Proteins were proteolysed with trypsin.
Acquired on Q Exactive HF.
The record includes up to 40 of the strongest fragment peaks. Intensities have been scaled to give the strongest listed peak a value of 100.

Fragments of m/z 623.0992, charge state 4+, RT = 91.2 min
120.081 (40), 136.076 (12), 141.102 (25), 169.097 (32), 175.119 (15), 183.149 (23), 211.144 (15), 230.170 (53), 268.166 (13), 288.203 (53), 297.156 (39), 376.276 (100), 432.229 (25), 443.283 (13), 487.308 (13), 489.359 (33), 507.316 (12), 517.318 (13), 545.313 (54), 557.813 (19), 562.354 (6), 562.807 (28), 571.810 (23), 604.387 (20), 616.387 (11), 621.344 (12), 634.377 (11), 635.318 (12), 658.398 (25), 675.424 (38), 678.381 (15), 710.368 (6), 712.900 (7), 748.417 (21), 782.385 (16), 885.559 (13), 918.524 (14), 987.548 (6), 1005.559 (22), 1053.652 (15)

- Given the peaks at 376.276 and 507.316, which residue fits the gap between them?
  Delta = 131.040; match: methionine (M) (residue mass 131.040).

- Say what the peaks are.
  y1 at 376.276, y2 at 507.316, y4 at 678.381, b3 at 487.308, b4 at 634.377, b5 at 748.417, b7 at 918.524, b8 at 1005.559, b9^2 at 571.810, b10^2 at 621.344, b8-H2O at 987.548, b9-H2O^2 at 562.807, imm F at 120.081, whole tag at 230.170

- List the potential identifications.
  [+229.1629]-GSIFNLGSHVLSLEQGNMK[+229.1629] (prob. 90%)
Probable second peptide in the scan: [+229.1629]-DSLLQDGEFTMDLR, 3+, precursor 623.65. Ions: y1 at 175.119, y2 at 288.203, b2 at 432.229, b3 at 545.313, y5 at 635.318, b4 at 658.398, y6 at 782.385